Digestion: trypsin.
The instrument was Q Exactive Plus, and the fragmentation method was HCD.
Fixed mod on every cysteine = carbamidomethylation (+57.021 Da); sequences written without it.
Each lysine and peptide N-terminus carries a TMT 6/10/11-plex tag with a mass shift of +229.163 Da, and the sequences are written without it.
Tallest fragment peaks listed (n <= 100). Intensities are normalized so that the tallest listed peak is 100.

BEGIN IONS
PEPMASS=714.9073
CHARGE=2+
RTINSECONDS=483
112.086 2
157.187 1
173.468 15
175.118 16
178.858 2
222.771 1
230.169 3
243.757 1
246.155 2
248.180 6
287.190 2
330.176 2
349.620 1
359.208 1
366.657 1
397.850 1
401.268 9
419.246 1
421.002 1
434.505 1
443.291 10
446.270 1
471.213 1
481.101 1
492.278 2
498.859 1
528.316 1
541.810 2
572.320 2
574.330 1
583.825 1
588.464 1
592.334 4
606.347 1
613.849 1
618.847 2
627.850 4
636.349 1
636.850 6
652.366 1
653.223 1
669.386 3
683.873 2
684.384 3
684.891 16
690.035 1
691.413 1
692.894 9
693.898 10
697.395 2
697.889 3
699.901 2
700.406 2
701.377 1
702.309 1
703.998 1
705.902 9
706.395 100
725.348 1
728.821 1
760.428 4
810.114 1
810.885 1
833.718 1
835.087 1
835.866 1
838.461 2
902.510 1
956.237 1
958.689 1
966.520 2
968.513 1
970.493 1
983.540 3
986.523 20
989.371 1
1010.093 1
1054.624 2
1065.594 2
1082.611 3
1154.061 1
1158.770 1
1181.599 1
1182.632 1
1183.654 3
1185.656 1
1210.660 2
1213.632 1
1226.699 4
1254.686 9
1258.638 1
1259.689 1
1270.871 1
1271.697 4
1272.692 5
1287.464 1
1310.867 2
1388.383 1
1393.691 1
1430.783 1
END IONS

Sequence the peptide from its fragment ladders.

Neutral precursor mass: 1427.800 Da, from m/z 714.9073 at charge 2+.

y series, read from the C-terminus, beginning at water plus a proton (19.018):
y1 175.118: +156.100 = R
y2 246.155: +71.037 = A
y4 446.270: +200.115 = a mass that would fit L/I + S, or T + V
y5 574.330: +128.060 = Q
y(n) 760.428: +186.098 = a mass that would fit W, or S + V
y(n) 986.523: +226.095 = a mass that would fit E + P
Gap between the last y ion and the whole peptide (MH+): 442.28 = a mass that would fit G + R, or N + V, after taking off the terminal +229.16

b ions read from the N-terminal end; the starting point is a proton (1.007):
b1 287.190: +286.183 = G with the terminal +229.16
b2 443.291: +156.101 = R
b4 669.386: +226.095 = a mass that would fit E + P
b(n) 983.540: +314.154 = a mass that would fit Q + W
b(n) 1082.611: +99.071 = V
b(n) 1183.654: +101.043 = T
b(n) 1254.686: +71.032 = A
MH+ minus water minus the last b ion: 156.11 = R

Together the steps give GR{226.095}{186.098}QVTAR, with each open stretch written as its mass.

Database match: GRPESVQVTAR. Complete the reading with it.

226.095: PE, 226.095 by calculation
186.098: SV, 186.100 by calculation
Total: 1427.805 Da calculated, 1427.800 Da from the precursor.

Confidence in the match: confident
Marked peaks: {"y1": 175.118, "y2": 246.155, "y4": 446.270, "y5": 574.330, "y7": 760.428, "y9": 986.523, "b1": 287.190, "b2": 443.291, "b4": 669.386, "b7": 983.540, "b7²⁺": 492.278, "b8": 1082.611, "b8²⁺": 541.810, "b9": 1183.654, "b9²⁺": 592.334, "b10": 1254.686, "b10²⁺": 627.850, "y3-NH3": 330.176, "y9-H2O": 968.513, "b6-NH3": 838.461, "b7-NH3": 966.520, "b8-NH3": 1065.594, "b9-NH3²⁺": 583.825, "b10-H2O²⁺": 618.847, "a8": 1054.624, "a10": 1226.699, "parent-H2O²⁺": 705.902, "parent-NH3²⁺": 706.395, "R-NH3 immonium": 112.086, "cleaved tag": 230.169}